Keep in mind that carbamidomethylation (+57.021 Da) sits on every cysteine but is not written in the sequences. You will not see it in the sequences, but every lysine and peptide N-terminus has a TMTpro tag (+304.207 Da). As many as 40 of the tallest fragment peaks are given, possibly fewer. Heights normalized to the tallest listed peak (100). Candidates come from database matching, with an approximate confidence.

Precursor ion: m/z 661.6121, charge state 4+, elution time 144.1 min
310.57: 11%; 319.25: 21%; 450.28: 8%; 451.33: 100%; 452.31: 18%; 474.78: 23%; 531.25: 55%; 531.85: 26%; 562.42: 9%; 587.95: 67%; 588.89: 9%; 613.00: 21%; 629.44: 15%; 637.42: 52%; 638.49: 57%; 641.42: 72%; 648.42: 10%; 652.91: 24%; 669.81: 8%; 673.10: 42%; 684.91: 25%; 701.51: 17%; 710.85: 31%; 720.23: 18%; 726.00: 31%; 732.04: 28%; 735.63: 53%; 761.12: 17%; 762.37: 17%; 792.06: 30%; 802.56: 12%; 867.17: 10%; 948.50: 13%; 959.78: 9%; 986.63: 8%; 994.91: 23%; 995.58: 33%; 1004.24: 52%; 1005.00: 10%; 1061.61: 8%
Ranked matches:
- IN(deam)TQWLLTSGTTEANAWK	0.55
- INTQ(deam)WLLTSGTTEANAWK	0.40
Source protein: Streptavidin (P22629)
Observed mass: 2642.419 Da
Annotation (best match):
m/z 451.33: y1+
m/z 637.42: y2+
m/z 319.25: y2++
m/z 562.42: y7++
m/z 613.00: y8++
m/z 641.42: y9++
m/z 684.91: y10++
m/z 735.63: y11++
m/z 792.06: y12++
m/z 762.37: b4+
m/z 948.50: b5+
m/z 1061.61: b6+
m/z 587.95: b7++
m/z 638.49: b8++
m/z 710.85: b10++
m/z 761.12: b11++
m/z 1004.24: b16++
m/z 673.10: b9-H2O++
m/z 701.51: b10-H2O++
m/z 802.56: b12-H2O++
m/z 867.17: b13-H2O++
m/z 959.78: b15-H2O++
m/z 452.31: y1+ M+1

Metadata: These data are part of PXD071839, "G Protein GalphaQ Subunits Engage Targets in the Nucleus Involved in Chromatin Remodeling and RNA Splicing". Material from Homo sapiens was analysed. Experimental condition: strain: HEK293A; material: cells; extract: streptavidin pulldown of biotinylated proteins; multiplexed conditions: Galphaq(Q209L)-TurboID, Galphaq(wild type)-TurboID, TurboID-CaaX control. Digested with trypsin. Fragmentation: CID; instrument: Orbitrap Fusion. Fragment m/z values are accurate only to about 0.5.